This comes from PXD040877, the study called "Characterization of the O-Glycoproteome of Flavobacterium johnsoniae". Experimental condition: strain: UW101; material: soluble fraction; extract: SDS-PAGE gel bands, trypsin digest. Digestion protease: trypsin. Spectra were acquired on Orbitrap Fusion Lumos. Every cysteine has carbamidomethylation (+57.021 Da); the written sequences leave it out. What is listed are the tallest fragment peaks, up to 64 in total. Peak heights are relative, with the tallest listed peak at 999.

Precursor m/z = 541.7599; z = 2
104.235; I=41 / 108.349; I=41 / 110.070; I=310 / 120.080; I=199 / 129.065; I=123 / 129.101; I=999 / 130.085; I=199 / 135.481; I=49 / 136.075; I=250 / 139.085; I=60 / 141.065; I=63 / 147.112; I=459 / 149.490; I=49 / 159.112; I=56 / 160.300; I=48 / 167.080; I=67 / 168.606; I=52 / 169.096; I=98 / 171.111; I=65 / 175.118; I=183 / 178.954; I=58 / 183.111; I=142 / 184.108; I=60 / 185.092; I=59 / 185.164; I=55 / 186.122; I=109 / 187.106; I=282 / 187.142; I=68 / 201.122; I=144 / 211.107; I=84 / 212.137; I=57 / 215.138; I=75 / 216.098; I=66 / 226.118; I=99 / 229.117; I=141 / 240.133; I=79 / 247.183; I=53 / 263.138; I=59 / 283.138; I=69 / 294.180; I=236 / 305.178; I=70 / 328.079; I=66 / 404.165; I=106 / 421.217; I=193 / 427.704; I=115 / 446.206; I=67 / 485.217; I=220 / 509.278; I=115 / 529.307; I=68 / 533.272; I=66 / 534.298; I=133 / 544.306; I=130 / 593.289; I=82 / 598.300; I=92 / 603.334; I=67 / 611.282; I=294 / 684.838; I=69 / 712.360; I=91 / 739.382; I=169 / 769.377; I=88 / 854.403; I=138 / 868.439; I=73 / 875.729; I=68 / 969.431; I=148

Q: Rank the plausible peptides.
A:
#1 LDDKGMEFK: confident

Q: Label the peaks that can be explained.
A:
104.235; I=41 [unknown] / 108.349; I=41 [unknown] / 110.070; I=310 [unknown] / 120.080; I=199 [immonium F] / 129.065; I=123 [unknown] / 129.101; I=999 [y1-H2O] / 130.085; I=199 [y1-NH3] / 135.481; I=49 [unknown] / 136.075; I=250 [unknown] / 139.085; I=60 [unknown] / 141.065; I=63 [unknown] / 147.112; I=459 [y1] / 149.490; I=49 [unknown] / 159.112; I=56 [unknown] / 160.300; I=48 [unknown] / 167.080; I=67 [unknown] / 168.606; I=52 [unknown] / 169.096; I=98 [unknown] / 171.111; I=65 [unknown] / 175.118; I=183 [unknown] / 178.954; I=58 [unknown] / 183.111; I=142 [unknown] / 184.108; I=60 [unknown] / 185.092; I=59 [unknown] / 185.164; I=55 [unknown] / 186.122; I=109 [unknown] / 187.106; I=282 [unknown] / 187.142; I=68 [unknown] / 201.122; I=144 [a2] / 211.107; I=84 [b2-H2O] / 212.137; I=57 [unknown] / 215.138; I=75 [unknown] / 216.098; I=66 [unknown] / 226.118; I=99 [unknown] / 229.117; I=141 [b2] / 240.133; I=79 [unknown] / 247.183; I=53 [unknown] / 263.138; I=59 [unknown] / 283.138; I=69 [unknown] / 294.180; I=236 [y2] / 305.178; I=70 [unknown] / 328.079; I=66 [unknown] / 404.165; I=106 [unknown] / 421.217; I=193 [unknown] / 427.704; I=115 [y7 2+] / 446.206; I=67 [int. KGME] / 485.217; I=220 [y8 2+] / 509.278; I=115 [unknown] / 529.307; I=68 [unknown] / 533.272; I=66 [unknown] / 534.298; I=133 [unknown] / 544.306; I=130 [unknown] / 593.289; I=82 [unknown] / 598.300; I=92 [unknown] / 603.334; I=67 [unknown] / 611.282; I=294 [y5] / 684.838; I=69 [unknown] / 712.360; I=91 [unknown] / 739.382; I=169 [y6] / 769.377; I=88 [unknown] / 854.403; I=138 [y7] / 868.439; I=73 [unknown] / 875.729; I=68 [unknown] / 969.431; I=148 [y8]

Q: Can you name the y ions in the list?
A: y1, y2, y5, y6, y7 and y8.

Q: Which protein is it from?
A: DUF4348 domain-containing protein (Fjoh_2932, A5FFR7), residues 78 to 86.

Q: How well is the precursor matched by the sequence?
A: The calculated value is m/z 541.7630, and the resulting error is -5.7 ppm.